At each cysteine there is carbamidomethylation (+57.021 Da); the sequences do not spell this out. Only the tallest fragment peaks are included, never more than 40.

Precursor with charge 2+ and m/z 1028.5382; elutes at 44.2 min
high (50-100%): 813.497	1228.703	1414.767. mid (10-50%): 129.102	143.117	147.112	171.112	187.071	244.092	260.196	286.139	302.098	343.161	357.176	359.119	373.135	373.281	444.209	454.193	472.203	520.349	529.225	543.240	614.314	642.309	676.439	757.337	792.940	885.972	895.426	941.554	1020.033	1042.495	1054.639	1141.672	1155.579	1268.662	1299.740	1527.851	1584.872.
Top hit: VADGEGIDASSLQHGVFIIK 0.99
Calculated mass: 2055.0637 Da; Mass error: -0.9 ppm; Intensity explained: 91%; Bond coverage: 17 of 19; Precursor neutral mass: 2055.062 Da
Interpreted peaks: y1 (147.112) | y2 (260.196) | y3 (373.281) | y4 (520.349) | y6 (676.439) | y7 (813.497) | y8 (941.554) | y9 (1054.639) | y10 (1141.672) | y11 (1228.703) | y12 (1299.740) | y13 (1414.767) | y14 (1527.851) | y15 (1584.872) | y15^2 (792.940) | y17^2 (885.972) | b2 (171.112) | b3 (286.139) | b4 (343.161) | b5 (472.203) | b6 (529.225) | b7 (642.309) | b8 (757.337) | y1-18 (129.102) | b5-18 (454.193) | a2 (143.117) | a5 (444.209) | a7 (614.314) | precursor-17^2 (1020.033) | int. AD (187.071) | int. ADG (244.092) | int. DGE (302.098) | int. GEGI (357.176) | int. DGEG (359.119) | int. ADGE (373.135)

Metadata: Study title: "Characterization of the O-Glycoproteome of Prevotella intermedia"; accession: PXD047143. The analysed material came from Prevotella intermedia ATCC 25611 = DSM 20706. Conditions of this sample: strain: ATCC 25611. Proteolysis was carried out with trypsin. Instrument of acquisition: Orbitrap Fusion Lumos.